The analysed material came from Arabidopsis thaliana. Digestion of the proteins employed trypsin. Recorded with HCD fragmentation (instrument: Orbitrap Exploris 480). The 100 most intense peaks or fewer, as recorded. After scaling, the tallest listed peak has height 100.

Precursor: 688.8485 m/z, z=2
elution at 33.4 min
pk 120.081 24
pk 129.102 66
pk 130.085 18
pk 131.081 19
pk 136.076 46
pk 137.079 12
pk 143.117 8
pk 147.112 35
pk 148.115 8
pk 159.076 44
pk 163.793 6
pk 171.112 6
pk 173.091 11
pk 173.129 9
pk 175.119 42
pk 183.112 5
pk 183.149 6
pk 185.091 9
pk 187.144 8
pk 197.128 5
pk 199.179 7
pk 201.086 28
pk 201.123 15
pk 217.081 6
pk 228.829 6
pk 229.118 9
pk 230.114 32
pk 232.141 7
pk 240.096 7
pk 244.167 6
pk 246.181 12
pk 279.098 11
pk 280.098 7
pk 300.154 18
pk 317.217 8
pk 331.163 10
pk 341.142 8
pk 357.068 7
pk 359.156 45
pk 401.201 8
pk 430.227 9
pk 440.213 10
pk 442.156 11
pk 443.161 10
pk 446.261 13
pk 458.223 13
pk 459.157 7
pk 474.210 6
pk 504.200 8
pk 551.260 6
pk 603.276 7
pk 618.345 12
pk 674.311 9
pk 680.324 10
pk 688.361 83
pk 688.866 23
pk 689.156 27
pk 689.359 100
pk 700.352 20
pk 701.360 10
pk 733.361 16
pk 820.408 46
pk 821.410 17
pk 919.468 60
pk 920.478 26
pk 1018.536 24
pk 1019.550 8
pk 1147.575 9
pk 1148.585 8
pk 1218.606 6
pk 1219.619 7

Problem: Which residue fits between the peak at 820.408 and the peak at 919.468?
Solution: The residue matching the gap of 99.060 is valine (V), residue mass 99.068.

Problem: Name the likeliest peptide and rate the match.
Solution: SAAEVVSDTAEAVK [very strong, 99%]

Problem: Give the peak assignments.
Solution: 129.102: y1-H2O, 919.468: y9, 820.408: y8, 359.156: b4, 159.076: b2, 147.112: y1, 230.114: b3, 201.086: internal AE, 920.478: y9 13C, 1018.536: y10, 131.081: a2, 130.085: y1-NH3, 300.154: internal AEV, 821.410: y8 13C, 733.361: y7, 201.123: internal EV-CO, 458.223: b5, 446.261: y4, 246.181: y2, 618.345: y6, 173.091: internal TA, 680.324: parent-NH3^2+, 440.213: b5-H2O, 1147.575: y11, 229.118: internal EV, 430.227: a5, 1148.585: y11 13C, 317.217: y3, 401.201: internal VVSD, 143.117: internal AV-CO, 341.142: b4-H2O, 148.115: y1 13C, 1219.619: y12 13C, 217.081: internal DT, 1218.606: y12, 171.112: internal AV